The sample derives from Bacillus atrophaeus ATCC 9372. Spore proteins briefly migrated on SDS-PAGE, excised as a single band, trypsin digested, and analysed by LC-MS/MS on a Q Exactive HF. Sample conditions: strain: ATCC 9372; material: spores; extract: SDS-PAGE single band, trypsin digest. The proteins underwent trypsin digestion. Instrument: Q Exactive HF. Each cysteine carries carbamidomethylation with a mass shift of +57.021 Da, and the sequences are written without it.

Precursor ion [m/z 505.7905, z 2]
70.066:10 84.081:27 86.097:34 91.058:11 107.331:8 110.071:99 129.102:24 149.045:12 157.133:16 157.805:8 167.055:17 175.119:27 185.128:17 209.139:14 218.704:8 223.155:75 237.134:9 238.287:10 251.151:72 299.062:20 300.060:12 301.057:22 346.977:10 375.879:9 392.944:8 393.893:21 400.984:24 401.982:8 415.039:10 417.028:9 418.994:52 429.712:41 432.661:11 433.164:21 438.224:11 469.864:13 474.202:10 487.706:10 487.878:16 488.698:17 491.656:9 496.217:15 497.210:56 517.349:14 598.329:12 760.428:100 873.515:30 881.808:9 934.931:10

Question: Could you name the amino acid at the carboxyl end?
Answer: That is arginine (R).

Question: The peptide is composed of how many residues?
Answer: The peptide is 9 residues long.

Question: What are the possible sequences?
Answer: HLGADLTKR
Confidence in the match: very strong, 99%

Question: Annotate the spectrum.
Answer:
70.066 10 ?
84.081 27 imm(K-NH3)
86.097 34 imm(L/I)
91.058 11 ?
107.331 8 ?
110.071 99 imm(H)
129.102 24 ?
149.045 12 ?
157.133 16 ?
157.805 8 ?
167.055 17 ?
175.119 27 y1
185.128 17 ?
209.139 14 ?
218.704 8 ?
223.155 75 a2
237.134 9 ?
238.287 10 ?
251.151 72 b2
299.062 20 ?
300.060 12 ?
301.057 22 ?
346.977 10 ?
375.879 9 ?
392.944 8 ?
393.893 21 ?
400.984 24 ?
401.982 8 ?
415.039 10 ?
417.028 9 ?
418.994 52 ?
429.712 41 ?
432.661 11 ?
433.164 21 ?
438.224 11 ?
469.864 13 ?
474.202 10 ?
487.706 10 ?
487.878 16 ?
488.698 17 ?
491.656 9 ?
496.217 15 ?
497.210 56 ?
517.349 14 y4
598.329 12 ?
760.428 100 y7
873.515 30 y8
881.808 9 ?
934.931 10 ?

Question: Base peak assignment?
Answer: The peak at m/z 760.428 is y7: the last 7 residues (GADLTKR), charge 1+.

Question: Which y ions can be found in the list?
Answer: y1, y4, y7 and y8.

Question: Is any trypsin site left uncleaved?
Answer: Yes: after K8 (1 in all).